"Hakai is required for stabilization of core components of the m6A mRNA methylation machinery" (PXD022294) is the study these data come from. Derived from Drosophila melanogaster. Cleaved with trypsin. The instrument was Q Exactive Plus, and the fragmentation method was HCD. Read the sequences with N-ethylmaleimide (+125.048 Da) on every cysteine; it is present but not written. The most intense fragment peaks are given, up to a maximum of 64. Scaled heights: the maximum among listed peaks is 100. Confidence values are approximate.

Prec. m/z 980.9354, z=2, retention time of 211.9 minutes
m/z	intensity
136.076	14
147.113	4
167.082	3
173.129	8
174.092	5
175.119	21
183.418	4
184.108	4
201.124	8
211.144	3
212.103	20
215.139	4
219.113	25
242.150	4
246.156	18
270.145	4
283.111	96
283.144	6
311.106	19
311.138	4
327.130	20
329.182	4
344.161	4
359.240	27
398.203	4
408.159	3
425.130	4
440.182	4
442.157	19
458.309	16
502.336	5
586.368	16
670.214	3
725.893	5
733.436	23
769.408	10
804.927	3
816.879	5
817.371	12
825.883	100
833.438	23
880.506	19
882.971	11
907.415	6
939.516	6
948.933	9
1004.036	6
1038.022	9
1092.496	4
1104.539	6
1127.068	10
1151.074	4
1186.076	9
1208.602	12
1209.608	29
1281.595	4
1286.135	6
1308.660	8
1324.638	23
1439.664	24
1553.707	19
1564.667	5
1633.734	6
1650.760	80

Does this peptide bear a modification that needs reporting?
Yes, this peptide has oxidation on M1.

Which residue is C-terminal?
Arginine (R)

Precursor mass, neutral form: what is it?
Applying (m/z − 1.00728) × 2 yields 1959.856 Da.

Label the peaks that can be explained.
y1 +R at 175.119; y2 +A at 246.156; y3 +L at 359.240; y4 +V at 458.309; y5 +Q at 586.368; y6 +F at 733.436; y7 +F at 880.506; y9 +CT at 1209.608; y10 +D at 1324.638; y11 +D at 1439.664; y12 +N at 1553.707; y13 +P at 1650.760; y13(2+) at 825.883; y14(2+) +Y at 907.415; b2 +M[+15.9949]Y at 311.106; b3 +P at 408.159; y13-17 at 1633.734; y13-18(2+) at 816.879; y13-17(2+) at 817.371; b3-64 at 344.161; a2 at 283.111; p-64(2+) at 948.933; internal-PN-28 at 184.108; internal-PN at 212.103; internal-PND at 327.130; internal-PNDD at 442.157; internal-PNDDC at 670.214; imm(Y) at 136.076

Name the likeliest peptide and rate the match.
#1 M[+15.9949]YPNDDCTFFQVLAR (confidence 0.99)

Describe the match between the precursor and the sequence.
Against the calculated m/z of 980.9320, the error is +3.4 ppm.

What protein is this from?
116 kDa U5 small nuclear ribonucleoprotein component (Dmel\CG4849, Q9VAX8), residues 484 to 498; number of other genes with the same peptide: 1.

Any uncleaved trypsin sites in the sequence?
Missed cleavages: none.